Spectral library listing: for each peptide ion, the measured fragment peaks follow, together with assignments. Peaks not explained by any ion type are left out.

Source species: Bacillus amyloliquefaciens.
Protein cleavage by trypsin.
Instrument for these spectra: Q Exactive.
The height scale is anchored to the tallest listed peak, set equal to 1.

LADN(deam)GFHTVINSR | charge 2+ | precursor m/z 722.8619
• [110.072,0.268] [imm. H]
• [120.081,0.175] [imm. F]
• [157.134,0.332] [a(2)]
• [175.119,0.266] [y(1)]
• [185.128,0.230] [b(2)]
• [376.194,0.205] [y(3)]
• [413.727,0.323] [y(7)++]
• [489.276,0.337] [y(4)]
• [506.771,0.219] [y(9)-H2O++]
• [515.774,0.369] [y(9)++]
• [564.782,0.188] [y(10)-NH3++]
• [573.289,0.602] [y(10)++]
• [588.346,0.458] [y(5)]
• [630.805,0.324] [y(11)++]
• [666.319,0.308] [y(12)++]
• [689.393,1.000] [y(6)]
• [713.857,0.265] [p-H2O++]
• [826.452,0.657] [y(7)]
• [973.523,0.178] [y(8)]
• [1030.539,0.215] [y(9)]
• [1145.563,0.247] [y(10)]
• [1260.582,0.223] [y(11)]
P(correct): 99%

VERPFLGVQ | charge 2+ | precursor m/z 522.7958
• [101.071,0.070] [imm. Q]
• [130.050,0.869] [y(1)-NH3]
• [147.077,1.000] [y(1)]
• [246.146,0.073] [y(2)]
• [385.218,0.193] [b(3)]
• [629.337,0.080] [b(5)]
• [771.449,0.091] [a(7)]
• [799.444,0.636] [b(7)]
• [870.518,0.753] [a(8)]
• [898.506,0.231] [b(8)]
P(correct): 99%

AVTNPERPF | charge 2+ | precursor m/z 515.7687
• [112.088,0.053] [imm. R-NH3]
• [120.081,0.174] [imm. F]
• [143.118,0.633] [a(2)]
• [171.113,0.310] [b(2)]
• [216.099,0.076] [internal-TN]
• [263.139,0.050] [y(2)]
• [323.171,0.214] [y(5)++]
• [383.205,0.060] [internal-PER]
• [548.286,0.067] [y(4)]
• [645.336,1.000] [y(5)]
• [759.374,0.249] [y(6)]
• [860.425,0.393] [y(7)]
P(correct): 99%

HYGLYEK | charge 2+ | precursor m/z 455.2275
• [102.055,0.119] [imm. E]
• [110.072,1.000] [imm. H]
• [129.103,0.248] [y(1)-H2O]
• [130.087,0.293] [y(1)-NH3]
• [136.076,0.379] [imm. Y]
• [147.113,0.252] [y(1)]
• [221.092,0.049] [internal-YG]
• [258.145,0.162] [y(2)-H2O]
• [265.119,0.014] [internal-YE-CO]
• [273.135,0.295] [a(2)]
• [276.156,0.090] [y(2)]
• [293.113,0.056] [internal-YE]
• [301.130,0.310] [b(2)]
• [334.176,0.105] [internal-YGL]
• [340.141,0.093] [b(3)-H2O]
• [358.152,0.088] [b(3)]
• [439.218,0.103] [y(3)]
• [443.241,0.114] [a(4)]
• [463.216,0.011] [internal-GLYE]
• [471.236,0.230] [b(4)]
• [552.302,0.013] [y(4)]
• [606.304,0.071] [a(5)]
• [609.326,0.100] [y(5)]
• [634.301,0.103] [b(5)]
• [772.389,0.136] [y(6)]
P(correct): 99%

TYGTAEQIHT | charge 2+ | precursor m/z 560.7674
• [101.071,0.109] [imm. Q]
• [110.072,0.123] [imm. H]
• [136.076,0.271] [imm. Y]
• [201.087,0.017] [internal-AE]
• [237.124,1.000] [a(2)]
• [239.113,0.112] [y(2)-H2O]
• [251.152,0.021] [internal-IH]
• [257.125,0.229] [y(2)]
• [258.108,0.020] [internal-EQ]
• [265.120,0.107] [b(2)]
• [304.129,0.022] [b(3)-H2O]
• [322.140,0.021] [b(3)]
• [359.156,0.017] [internal-GTAE]
• [370.208,0.052] [y(3)]
• [419.704,0.021] [y(8)-H2O++]
• [498.268,0.023] [y(4)]
• [508.253,0.016] [internal-EQIH]
• [627.312,0.028] [y(5)]
• [680.327,0.016] [y(6)-H2O]
• [698.342,0.025] [y(6)]
• [799.392,0.022] [y(7)]
• [838.401,0.070] [y(8)-H2O]
• [856.417,0.232] [y(8)]
P(correct): 99%

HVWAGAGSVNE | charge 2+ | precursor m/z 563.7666
• [102.055,0.120] [imm. E]
• [110.072,1.000] [imm. H]
• [148.060,0.159] [y(1)]
• [209.140,0.137] [a(2)]
• [237.134,0.193] [b(2)]
• [245.076,0.436] [y(2)-NH3]
• [262.102,0.323] [y(2)]
• [494.255,0.094] [b(4)]
• [551.266,0.208] [b(5)]
• [622.307,0.111] [b(6)]
• [679.325,0.118] [b(7)]
• [748.349,0.525] [b(8)-H2O]
• [766.357,0.135] [b(8)]
P(correct): 99%